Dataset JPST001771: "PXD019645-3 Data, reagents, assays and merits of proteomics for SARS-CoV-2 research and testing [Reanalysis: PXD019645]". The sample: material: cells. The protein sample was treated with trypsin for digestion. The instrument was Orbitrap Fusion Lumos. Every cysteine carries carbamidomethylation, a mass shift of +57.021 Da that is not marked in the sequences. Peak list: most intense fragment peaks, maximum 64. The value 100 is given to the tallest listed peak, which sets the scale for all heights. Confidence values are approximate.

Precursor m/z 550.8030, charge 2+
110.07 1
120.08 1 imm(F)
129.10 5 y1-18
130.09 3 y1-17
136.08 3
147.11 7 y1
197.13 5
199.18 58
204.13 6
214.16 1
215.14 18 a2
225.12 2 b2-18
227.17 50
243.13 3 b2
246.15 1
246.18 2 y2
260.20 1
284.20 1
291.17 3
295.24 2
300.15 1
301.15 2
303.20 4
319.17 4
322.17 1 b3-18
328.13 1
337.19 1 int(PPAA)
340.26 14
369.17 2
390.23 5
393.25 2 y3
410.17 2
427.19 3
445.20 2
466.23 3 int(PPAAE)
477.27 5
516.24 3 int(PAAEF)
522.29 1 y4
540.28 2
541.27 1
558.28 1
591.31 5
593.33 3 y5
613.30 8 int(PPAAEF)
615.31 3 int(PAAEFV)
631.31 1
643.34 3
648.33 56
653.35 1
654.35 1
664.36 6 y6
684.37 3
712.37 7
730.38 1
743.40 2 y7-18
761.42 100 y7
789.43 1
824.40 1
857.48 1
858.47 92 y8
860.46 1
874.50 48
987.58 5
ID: ELPPAAEFVK, near certain, 99%
Formula: C52H81N11O15; Monoisotopic mass: 1099.5914 Da; Matched intensity: 45%; Bonds covered: 8 of 9; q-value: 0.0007; Neutral mass: 1099.591 Da